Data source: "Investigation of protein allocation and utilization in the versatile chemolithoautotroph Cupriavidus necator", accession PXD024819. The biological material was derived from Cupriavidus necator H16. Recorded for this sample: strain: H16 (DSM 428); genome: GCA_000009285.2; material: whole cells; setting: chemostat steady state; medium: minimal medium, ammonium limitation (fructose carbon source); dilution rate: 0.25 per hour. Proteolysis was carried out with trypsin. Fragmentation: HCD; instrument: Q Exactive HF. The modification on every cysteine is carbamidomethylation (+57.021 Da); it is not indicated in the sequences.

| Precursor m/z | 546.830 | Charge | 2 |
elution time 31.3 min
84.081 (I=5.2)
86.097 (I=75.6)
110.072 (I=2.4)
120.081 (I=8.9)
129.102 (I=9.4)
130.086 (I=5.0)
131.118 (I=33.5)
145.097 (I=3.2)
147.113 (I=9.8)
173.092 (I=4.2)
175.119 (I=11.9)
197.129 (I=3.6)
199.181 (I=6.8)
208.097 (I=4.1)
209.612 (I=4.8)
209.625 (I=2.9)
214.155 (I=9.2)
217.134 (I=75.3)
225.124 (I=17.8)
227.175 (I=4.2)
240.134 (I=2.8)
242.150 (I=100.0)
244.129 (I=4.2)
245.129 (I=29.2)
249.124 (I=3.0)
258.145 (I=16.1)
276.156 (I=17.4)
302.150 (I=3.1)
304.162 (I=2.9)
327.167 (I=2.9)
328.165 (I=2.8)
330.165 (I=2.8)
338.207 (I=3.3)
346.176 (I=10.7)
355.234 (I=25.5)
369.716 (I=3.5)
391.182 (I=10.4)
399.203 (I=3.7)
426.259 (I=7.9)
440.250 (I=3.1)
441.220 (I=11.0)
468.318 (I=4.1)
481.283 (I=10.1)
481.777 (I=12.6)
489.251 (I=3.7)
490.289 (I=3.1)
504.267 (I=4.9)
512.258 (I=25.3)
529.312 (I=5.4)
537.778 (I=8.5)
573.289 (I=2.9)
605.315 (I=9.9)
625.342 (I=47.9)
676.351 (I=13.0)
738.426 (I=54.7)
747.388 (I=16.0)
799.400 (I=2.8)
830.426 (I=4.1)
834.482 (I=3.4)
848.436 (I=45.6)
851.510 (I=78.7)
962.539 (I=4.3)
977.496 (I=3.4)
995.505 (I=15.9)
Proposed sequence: LQIILAHER, 0.99
Modified residues: none | Calculated mass: 1091.6451 Da | Backbone bonds with an ion: 8 of 8 | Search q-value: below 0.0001 | Protein: Cell division topological specificity factor (minE, Q0KFI5) | Measured neutral mass: 1091.645 Da
Interpreted peaks:
y1 175.119
y2 304.162
y3 441.220
y4 512.258
y5 625.342
y6 738.426
y6²⁺ 369.716
y7 851.510
y7²⁺ 426.259
y8²⁺ 490.289
b2 242.150
b3 355.234
b4 468.318
y7-NH3 834.482
y8-NH3 962.539
y8-H2O²⁺ 481.283
y8-NH3²⁺ 481.777
b2-NH3 225.124
b3-NH3 338.207
a2 214.155
II-CO internal 199.181
II internal 227.175
imm(L/I) 86.097
imm(H) 110.072